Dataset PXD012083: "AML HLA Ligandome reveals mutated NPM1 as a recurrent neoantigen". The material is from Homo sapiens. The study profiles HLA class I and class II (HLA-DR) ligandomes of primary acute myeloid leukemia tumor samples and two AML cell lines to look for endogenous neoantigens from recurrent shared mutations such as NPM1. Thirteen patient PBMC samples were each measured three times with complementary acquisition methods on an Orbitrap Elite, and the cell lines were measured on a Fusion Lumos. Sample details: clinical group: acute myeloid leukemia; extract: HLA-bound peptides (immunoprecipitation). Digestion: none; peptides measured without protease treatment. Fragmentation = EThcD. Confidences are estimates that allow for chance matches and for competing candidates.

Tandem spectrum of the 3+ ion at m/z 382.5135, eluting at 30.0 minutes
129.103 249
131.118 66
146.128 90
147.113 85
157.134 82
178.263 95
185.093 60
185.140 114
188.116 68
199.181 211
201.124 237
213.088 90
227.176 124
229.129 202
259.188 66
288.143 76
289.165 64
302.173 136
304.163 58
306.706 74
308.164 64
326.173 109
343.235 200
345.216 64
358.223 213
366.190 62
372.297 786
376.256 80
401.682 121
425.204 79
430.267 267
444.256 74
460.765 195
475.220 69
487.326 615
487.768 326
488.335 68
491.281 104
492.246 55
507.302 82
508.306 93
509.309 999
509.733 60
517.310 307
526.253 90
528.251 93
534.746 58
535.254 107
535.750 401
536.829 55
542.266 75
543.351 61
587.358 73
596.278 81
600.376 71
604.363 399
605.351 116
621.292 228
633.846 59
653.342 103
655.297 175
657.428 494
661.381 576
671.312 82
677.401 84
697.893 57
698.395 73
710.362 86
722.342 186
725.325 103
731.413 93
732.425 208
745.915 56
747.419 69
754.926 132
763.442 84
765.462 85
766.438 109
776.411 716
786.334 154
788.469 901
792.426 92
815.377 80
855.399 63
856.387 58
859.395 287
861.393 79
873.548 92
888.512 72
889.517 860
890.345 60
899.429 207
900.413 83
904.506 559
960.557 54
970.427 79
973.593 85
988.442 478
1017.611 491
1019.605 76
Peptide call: ETLMETHER
How sure: 90%
Modifications: none
Molecular formula: C46H76N14O18S
Mass error: +0.3 ppm
Cleavages seen: 7 of 8
Taxon: Homo sapiens
Precursor neutral mass: 1144.519 Da
Order not fixed by the main ion series: E1-T2
Peak labels:
213.088  b2-18
288.143  z2
304.163  y2
326.173  b3-18
401.682  y6(2+)
425.204  z3
475.220  b4
492.246  c4
526.253  z4
542.266  y4
621.292  c5
655.297  z5
671.312  y5
722.342  c6
786.334  z6
859.395  c7
899.429  z7
988.442  c8